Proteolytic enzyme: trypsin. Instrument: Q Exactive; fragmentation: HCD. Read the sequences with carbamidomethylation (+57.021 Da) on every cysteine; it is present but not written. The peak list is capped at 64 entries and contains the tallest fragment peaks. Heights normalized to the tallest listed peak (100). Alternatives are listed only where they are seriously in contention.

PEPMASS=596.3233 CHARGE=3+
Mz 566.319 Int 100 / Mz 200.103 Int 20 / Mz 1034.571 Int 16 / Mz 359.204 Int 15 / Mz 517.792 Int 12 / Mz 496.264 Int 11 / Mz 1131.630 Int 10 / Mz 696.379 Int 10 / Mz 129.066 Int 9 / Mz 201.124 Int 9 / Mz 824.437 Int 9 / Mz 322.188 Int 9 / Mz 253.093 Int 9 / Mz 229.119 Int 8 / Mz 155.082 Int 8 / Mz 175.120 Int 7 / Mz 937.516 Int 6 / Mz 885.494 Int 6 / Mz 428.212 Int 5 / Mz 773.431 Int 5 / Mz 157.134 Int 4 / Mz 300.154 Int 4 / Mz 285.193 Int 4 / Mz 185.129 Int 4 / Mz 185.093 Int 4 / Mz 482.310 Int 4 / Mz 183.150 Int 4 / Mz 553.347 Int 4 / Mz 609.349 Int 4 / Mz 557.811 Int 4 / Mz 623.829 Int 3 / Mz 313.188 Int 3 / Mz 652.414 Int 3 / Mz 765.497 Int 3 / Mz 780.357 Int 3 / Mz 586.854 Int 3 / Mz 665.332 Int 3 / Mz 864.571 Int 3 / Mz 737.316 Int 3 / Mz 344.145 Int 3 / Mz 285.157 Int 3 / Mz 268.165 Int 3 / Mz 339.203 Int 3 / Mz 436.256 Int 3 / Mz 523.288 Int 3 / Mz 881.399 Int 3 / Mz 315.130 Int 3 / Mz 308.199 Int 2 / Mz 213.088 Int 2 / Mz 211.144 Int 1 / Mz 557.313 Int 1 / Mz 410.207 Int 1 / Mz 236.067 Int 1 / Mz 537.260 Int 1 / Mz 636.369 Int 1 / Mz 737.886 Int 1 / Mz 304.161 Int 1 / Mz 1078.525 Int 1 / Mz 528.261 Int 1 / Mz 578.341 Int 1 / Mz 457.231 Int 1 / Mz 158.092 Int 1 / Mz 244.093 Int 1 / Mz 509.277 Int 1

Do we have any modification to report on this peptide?
Nope.

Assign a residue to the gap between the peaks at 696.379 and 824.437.
The match is glutamine (Q): gap 128.058, residue mass 128.059.

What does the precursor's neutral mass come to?
It comes to 1785.948 Da, via (m/z − 1.00728) × 3.

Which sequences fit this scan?
1) GAALDLDPPLQSIHPSR, probability 99%

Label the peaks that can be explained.
y1: 175.120
y3: 359.204
y4: 496.264
y5: 609.349
y6: 696.379
y7: 824.437
y8: 937.516
y9: 1034.571
y9++: 517.792
y10: 1131.630
y10++: 566.319
y11++: 623.829
y13++: 737.886
b2: 129.066
b3: 200.103
b4: 313.188
b5: 428.212
y1-NH3: 158.092
y9-NH3++: 509.277
y10-H2O++: 557.313
y10-NH3++: 557.811
b5-H2O: 410.207
b6-H2O: 523.288
a4: 285.193
AL-CO internal: 157.134
PL-CO internal: 183.150
PS internal: 185.093
AL internal: 185.129
SI internal: 201.124
PL internal: 211.144
DP internal: 213.088
LD internal: 229.119
ALD internal: 300.154
PPL internal: 308.199
PLQ internal: 339.203
DLD internal: 344.145
PPLQ internal: 436.256
LDLD internal: 457.231
PPLQSI internal: 636.369